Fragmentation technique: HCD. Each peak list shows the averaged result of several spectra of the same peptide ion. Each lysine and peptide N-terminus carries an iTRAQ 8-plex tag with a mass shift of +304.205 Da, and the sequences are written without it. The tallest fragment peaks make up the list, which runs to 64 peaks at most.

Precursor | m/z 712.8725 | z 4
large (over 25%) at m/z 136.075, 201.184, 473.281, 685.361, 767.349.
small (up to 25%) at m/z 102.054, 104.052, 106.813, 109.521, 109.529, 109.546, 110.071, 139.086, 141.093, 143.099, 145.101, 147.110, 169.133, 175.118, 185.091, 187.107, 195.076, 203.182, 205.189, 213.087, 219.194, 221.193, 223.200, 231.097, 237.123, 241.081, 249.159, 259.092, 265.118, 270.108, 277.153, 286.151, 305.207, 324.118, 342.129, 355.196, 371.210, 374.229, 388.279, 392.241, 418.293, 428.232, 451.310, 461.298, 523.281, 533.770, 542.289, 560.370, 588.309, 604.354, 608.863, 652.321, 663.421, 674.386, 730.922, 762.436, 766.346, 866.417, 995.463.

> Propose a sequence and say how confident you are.
SMEDVEETYIMVKPDGIQR
Assignment confidence: very high

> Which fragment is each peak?
y1 (175.118), y4 (473.281), y5 (588.309), y6 (685.361), y8(2+) (608.863), y9(2+) (674.386), y10(2+) (730.922), b1 (392.241), b2 (523.281), b3 (652.321), b4 (767.349), b5 (866.417), b6 (995.463), y2-NH3 (286.151), internal PD-CO (185.091), internal PD (213.087), internal ET (231.097), internal TY-CO (237.123), internal EE-H2O (241.081), internal YI-CO (249.159), internal EE (259.092), internal TY (265.118), internal PDG (270.108), internal YI (277.153), internal MVK (663.421), immonium E (102.054), immonium M (104.052), immonium Y (136.075), tag ion (305.207)

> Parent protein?
Nucleoside diphosphate kinase II, chloroplastic (NDPK2, O64903), residues 79 to 97.

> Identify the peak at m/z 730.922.
The ion y10(2+) accounts for m/z 730.922: the last 10 residues (IMVKPDGIQR), charge 2+.

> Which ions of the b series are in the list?
b1, b2, b3, b4, b5 and b6.